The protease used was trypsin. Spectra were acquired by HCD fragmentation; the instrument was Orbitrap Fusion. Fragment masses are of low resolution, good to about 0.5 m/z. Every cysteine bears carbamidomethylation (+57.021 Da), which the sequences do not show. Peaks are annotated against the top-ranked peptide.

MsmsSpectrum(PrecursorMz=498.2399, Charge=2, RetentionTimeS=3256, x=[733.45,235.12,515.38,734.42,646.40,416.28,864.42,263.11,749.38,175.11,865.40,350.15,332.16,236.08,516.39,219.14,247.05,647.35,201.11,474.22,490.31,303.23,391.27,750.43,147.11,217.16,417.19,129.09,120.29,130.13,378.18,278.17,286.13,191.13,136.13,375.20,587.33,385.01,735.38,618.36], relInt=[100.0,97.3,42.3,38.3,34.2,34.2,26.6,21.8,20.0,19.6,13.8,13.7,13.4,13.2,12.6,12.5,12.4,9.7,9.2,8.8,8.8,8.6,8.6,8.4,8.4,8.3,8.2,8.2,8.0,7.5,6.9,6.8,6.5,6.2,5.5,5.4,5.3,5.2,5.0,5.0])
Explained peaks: y1 +K = 147.11 | y2 +M = 278.17 | y3 +L = 391.27 | y4 +V = 490.31 | y5 +Q = 618.36 | y6 +M = 749.38 | y6(2+) = 375.20 | y7 +D = 864.42 | b2 +MD = 247.05 | b3 +M = 378.18 | y1-H2O = 129.09 | b5-H2O = 587.33 | a2 = 219.14 | a3 = 350.15 | y6 M+1 = 750.43 | y7 M+1 = 865.40
Possible peptides: {"MDMQVLMK": 0.99}
Mods: none | Chemical formula: C41H74N10O12S3 | Share of listed intensity explained: 25% | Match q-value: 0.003 | Order not shown by the fragments: none